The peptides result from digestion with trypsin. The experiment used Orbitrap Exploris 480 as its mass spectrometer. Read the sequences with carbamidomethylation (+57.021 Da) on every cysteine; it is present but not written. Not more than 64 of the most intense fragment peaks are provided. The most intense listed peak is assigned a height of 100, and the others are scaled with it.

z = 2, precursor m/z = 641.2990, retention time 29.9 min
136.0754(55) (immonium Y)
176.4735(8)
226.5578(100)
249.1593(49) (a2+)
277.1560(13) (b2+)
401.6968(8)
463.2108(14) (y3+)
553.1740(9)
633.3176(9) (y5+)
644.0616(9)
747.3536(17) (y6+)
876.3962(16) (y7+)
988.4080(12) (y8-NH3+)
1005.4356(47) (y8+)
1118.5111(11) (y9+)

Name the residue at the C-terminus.
Arginine, i.e. R.

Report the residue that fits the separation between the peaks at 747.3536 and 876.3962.
The step is 129.0426; glutamate (E) has residue mass 129.0426 and matches it.

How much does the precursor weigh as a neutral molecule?
1280.583 Da; that is (m/z − 1.00728) times 2.

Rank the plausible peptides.
YLEENGIQCR (near certain, 99%)